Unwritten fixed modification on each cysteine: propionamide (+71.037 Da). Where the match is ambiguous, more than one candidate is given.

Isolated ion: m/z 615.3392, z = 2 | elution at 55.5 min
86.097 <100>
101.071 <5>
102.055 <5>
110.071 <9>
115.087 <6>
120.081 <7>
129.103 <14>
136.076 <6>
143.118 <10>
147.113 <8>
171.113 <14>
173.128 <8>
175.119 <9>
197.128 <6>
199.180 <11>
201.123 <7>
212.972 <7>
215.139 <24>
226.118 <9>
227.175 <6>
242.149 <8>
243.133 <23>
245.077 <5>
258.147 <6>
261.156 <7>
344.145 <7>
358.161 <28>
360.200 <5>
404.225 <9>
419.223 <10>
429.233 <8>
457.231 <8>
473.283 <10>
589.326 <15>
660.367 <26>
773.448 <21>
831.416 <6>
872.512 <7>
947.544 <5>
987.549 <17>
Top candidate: IEDVIAGLSANK (99%)
Mods: none
Chemical formula: C53H92N14O19
Calculated mass: 1228.6663 Da
Intensity explained: 77%
Cleavages seen: 8 of 11
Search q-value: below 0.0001
Organism: Bos taurus
Precursor neutral mass: 1228.664 Da
Order not shown by the fragments: I1-E2, G7-L8, S9-A10
Peak annotations:
86.097 <100> "immonium L/I"
101.071 <5> "none"
102.055 <5> "immonium E"
110.071 <9> "none"
115.087 <6> "none"
120.081 <7> "none"
129.103 <14> "y1-18"
136.076 <6> "none"
143.118 <10> "internal GL-28"
147.113 <8> "y1"
171.113 <14> "internal GL"
173.128 <8> "internal LS-28"
175.119 <9> "none"
197.128 <6> "none"
199.180 <11> "none"
201.123 <7> "internal LS"
212.972 <7> "none"
215.139 <24> "a2"
226.118 <9> "none"
227.175 <6> "none"
242.149 <8> "internal IAG"
243.133 <23> "b2"
245.077 <5> "internal ED"
258.147 <6> "internal GLS"
261.156 <7> "y2"
344.145 <7> "internal EDV"
358.161 <28> "b3"
360.200 <5> "none"
404.225 <9> "none"
419.223 <10> "y4"
429.233 <8> "a4"
457.231 <8> "b4"
473.283 <10> "none"
589.326 <15> "y6"
660.367 <26> "y7"
773.448 <21> "y8"
831.416 <6> "none"
872.512 <7> "y9"
947.544 <5> "none"
987.549 <17> "y10"

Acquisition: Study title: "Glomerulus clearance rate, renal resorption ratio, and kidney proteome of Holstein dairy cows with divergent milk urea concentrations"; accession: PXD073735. Sample origin: Bos taurus. Sample conditions: strain: German Holstein; material: kidney cortex and medulla; medium: total mixed ration, 15% crude protein. Digestion of the proteins employed trypsin. Instrument = Q Exactive HF.